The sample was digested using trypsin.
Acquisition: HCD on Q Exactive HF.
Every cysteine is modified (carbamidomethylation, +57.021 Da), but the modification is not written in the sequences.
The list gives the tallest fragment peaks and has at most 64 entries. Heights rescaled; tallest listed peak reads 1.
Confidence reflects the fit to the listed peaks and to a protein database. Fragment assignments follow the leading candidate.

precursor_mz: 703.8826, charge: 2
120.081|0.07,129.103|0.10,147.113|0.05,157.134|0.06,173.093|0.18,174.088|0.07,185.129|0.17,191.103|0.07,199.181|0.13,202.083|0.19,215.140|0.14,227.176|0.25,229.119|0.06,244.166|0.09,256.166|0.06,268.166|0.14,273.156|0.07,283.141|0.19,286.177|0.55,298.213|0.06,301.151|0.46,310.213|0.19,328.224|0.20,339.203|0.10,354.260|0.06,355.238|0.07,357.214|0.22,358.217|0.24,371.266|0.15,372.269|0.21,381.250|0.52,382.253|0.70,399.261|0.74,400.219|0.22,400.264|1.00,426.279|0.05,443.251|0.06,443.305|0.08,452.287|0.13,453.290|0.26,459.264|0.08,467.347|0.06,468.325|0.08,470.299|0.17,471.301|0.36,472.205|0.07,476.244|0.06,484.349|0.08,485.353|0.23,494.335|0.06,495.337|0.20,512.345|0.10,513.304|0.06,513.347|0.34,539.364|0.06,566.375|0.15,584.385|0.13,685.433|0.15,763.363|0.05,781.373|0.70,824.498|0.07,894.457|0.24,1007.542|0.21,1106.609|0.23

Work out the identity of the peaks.
m/z 147.11: y1 +K
m/z 781.37: y7
m/z 894.46: y8 +I
m/z 1007.54: y9 +I
m/z 1106.61: y10 +V
m/z 202.08: b2 +NS
m/z 301.15: b3 +V
m/z 400.22: b4 +V
m/z 513.30: b5 +I
m/z 129.10: y1-H2O
m/z 763.36: y7-H2O
m/z 283.14: b3-H2O
m/z 174.09: a2
m/z 273.16: a3
m/z 268.17: internal SVV-H2O
m/z 286.18: internal SVV
m/z 399.26: internal SVVI
m/z 472.21: internal PTGSE

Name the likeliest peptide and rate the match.
NSVVIIPTGSEYK (confidence 99%)

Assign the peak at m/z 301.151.
It is b3 at m/z 301.151: the first 3 residues (NSV), charge 1+.

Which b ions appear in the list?
b2, b3, b4 and b5.

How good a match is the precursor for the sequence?
+3.8 ppm, based on a calculated m/z of 703.8799.

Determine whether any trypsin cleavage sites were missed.
There are none.